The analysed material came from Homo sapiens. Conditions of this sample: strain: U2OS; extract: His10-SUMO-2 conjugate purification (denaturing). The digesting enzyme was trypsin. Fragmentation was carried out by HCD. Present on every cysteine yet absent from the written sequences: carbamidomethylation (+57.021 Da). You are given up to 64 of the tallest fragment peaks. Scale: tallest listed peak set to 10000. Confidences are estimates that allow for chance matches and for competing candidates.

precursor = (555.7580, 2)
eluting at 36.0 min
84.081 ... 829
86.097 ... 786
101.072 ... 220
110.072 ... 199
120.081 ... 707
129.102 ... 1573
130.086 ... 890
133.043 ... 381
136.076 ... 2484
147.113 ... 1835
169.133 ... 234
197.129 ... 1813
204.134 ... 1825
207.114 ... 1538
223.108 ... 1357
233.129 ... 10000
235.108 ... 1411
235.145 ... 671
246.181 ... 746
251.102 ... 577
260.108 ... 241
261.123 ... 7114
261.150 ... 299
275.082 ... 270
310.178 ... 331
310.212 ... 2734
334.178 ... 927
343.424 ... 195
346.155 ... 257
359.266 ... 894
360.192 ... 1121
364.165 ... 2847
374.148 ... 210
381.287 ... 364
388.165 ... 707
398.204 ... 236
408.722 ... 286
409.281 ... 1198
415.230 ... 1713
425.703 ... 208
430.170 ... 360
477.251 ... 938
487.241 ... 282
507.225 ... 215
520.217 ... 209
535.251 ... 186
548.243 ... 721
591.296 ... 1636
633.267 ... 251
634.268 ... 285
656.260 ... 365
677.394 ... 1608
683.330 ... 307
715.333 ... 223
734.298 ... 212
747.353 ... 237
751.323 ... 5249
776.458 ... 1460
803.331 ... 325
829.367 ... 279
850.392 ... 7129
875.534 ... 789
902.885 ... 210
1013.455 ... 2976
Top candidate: PYVCNLCGK (prob. 95%)
Theoretical neutral mass: 1109.4998 Da
Precursor mass error: +1.5 ppm
Bond coverage: 8 of 8
Order not shown by the fragments: none
Annotation: 233.129 [a2], 850.392 [y7], 261.123 [b2], 751.323 [y6], 1013.455 [y8], 364.165 [y3], 136.076 [Y immonium], 147.113 [y1], 204.134 [y2], 591.296 [y5], 129.102 [y1-H2O], 360.192 [b3], 477.251 [y4], 130.086 [y1-NH3], 84.081 [K-NH3 immonium], 86.097 [L/I immonium], 388.165 [int. CNL], 133.043 [C(cam) immonium], 634.268 [b5], 275.082 [int. CN], 346.155 [y3-H2O], 260.108 [int. VC], 747.353 [b6], 734.298 [y6-NH3], 374.148 [int. VCN], 425.703 [y7++]